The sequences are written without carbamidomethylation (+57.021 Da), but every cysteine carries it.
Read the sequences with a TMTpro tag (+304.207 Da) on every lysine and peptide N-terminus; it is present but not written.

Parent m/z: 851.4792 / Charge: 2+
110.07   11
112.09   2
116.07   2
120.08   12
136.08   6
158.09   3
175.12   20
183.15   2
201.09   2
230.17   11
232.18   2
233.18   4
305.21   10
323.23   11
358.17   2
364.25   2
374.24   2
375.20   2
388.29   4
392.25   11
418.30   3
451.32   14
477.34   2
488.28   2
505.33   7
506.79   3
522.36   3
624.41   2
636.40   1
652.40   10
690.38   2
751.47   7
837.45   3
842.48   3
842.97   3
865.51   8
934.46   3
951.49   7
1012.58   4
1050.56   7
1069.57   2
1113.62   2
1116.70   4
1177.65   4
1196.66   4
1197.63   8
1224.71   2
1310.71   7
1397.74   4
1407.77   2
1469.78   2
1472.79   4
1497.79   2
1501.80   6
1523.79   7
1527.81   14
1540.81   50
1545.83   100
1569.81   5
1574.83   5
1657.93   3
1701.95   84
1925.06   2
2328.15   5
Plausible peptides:
1) SLFVNFTTLAER, probability 99%
PTMs: only the fixed ones
Calculated mass: 1700.9422 Da
Precursor error: +1.0 ppm
Bond coverage: 10 of 11
Protein: Protein furry homolog isoform X1 (FRY, A0A9F5MNW1)
Location: 112-123
Protein's organism: Python bivittatus
Observed mass: 1700.944 Da
Assigned peaks:
- y1 +R, 175.12
- y3 +AE, 375.20
- y4 +L, 488.28
- y6 +TT, 690.38
- y7 +F, 837.45
- y8 +N, 951.49
- y9 +V, 1050.56
- y10 +F, 1197.63
- y11 +L, 1310.71
- b1 +S, 392.25
- b2 +L, 505.33
- b3 +F, 652.40
- b4 +V, 751.47
- b5 +N, 865.51
- b6 +F, 1012.58
- b7 +T, 1113.62
- y1-NH3, 158.09
- y3-NH3, 358.17
- y8-NH3, 934.46
- b8-H2O, 1196.66
- a1, 364.25
- a2, 477.34
- a3, 624.41
- precursor-H2O++, 842.48
- precursor-NH3++, 842.97
- precursor, 1701.95
- immonium R-NH3, 112.09
- immonium F, 120.08
- intact tag, 305.21

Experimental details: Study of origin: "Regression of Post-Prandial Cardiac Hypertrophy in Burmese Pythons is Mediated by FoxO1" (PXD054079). The sample analysed here came from Python bivittatus. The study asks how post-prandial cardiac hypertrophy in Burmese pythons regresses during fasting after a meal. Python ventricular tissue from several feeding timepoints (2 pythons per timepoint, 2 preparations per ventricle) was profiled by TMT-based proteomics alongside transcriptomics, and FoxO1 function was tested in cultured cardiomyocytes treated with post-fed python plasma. The protease here was trypsin. Spectra were acquired on Q Exactive HF-X. These are deconvoluted peaks, so an ion of higher charge, the precursor included, can appear at its 1+ m/z.